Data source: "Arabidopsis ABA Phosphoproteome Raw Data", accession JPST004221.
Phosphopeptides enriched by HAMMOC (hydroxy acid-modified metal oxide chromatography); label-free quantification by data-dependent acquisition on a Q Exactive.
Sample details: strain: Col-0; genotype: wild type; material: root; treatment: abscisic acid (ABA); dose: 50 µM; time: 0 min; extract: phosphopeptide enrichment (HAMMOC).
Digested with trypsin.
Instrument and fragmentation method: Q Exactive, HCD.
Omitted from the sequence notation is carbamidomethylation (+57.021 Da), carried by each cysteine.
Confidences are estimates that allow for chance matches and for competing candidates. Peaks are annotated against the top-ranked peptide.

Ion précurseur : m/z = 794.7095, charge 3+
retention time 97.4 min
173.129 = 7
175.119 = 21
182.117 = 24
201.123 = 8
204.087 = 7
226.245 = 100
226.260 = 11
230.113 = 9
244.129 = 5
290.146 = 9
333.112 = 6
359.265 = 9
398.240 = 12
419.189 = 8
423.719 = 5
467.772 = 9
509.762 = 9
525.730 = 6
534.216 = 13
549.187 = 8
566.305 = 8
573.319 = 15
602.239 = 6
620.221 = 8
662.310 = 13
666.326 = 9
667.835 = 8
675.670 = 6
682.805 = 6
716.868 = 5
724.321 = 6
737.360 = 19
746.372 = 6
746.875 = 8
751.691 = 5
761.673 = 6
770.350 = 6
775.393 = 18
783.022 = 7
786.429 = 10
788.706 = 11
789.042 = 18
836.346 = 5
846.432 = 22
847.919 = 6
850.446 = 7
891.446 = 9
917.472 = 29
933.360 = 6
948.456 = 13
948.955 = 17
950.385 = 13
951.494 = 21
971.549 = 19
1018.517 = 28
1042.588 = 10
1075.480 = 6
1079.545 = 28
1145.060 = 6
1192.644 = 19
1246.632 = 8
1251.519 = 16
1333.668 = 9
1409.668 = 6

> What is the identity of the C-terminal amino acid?
The residue is arginine (R).

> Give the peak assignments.
175.119 y1; 290.146 y2; 419.189 y3; 534.216 y4; 662.310 y5; 775.393 y6; 846.432 y7; 423.719 y7++; 917.472 y8; 1018.517 y9; 509.762 y9++; 566.305 y10++; 1246.632 y11; 1333.668 y12; 716.868 y13++; 948.456 y17++; 751.691 y20+++; 602.239 b5; 836.346 b7; 950.385 b8; 1251.519 b11; 682.805 b12++; 933.360 b8-NH3; 724.321 b13-H2O++; 788.706 prec-H2O+++; 244.129 TAA internal; 789.042 prec-H2O+++ iso1; 948.955 y17++ iso1

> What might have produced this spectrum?
(ac)-SNDKDSFNVSDLTAALKDEDR
Confidence: very high, 99%
Alternatives: none